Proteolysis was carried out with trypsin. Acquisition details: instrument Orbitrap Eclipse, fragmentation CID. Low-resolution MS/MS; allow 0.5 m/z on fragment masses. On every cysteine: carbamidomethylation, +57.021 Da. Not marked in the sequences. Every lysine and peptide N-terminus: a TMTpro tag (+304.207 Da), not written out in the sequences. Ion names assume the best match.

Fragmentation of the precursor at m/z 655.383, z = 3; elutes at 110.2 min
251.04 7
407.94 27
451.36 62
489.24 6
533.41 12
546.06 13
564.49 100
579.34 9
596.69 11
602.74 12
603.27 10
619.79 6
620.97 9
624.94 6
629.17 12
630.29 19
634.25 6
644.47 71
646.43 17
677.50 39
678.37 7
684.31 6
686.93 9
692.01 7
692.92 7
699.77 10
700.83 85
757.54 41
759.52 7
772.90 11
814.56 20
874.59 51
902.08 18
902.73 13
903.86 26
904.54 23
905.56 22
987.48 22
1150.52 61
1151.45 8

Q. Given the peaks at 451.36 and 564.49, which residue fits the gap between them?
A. The difference is 113.13, which corresponds to leucine or isoleucine (L/I), residue mass 113.08.

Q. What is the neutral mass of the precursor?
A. 1963.127 Da, found by subtracting 1.00728 from the m/z and multiplying the difference by 3.

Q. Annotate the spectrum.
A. 407.94 is y4^2+ | 451.36 is y1 | 489.24 is y5^2+ | 533.41 is b2 | 546.06 is y6^2+ | 564.49 is y2 | 603.27 is y7^2+ | 630.29 is b3 | 644.47 is b8^2+ | 677.50 is y3 | 678.37 is y3 isotope | 692.01 is b9-H2O^2+ | 700.83 is b9^2+ | 757.54 is b10^2+ | 759.52 is b4 | 772.90 is y10^2+ | 814.56 is y4 | 874.59 is b5 | 987.48 is b6 | 1150.52 is b7 | 1151.45 is b7 isotope

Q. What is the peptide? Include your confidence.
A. DLPEDLYHLIK
Chance of being right: 0.99

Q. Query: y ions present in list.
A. y1, y2, y3, y4, y5, y6, y7 and y10.

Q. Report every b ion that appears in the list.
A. b2, b3, b4, b5, b6, b7, b8, b9 and b10.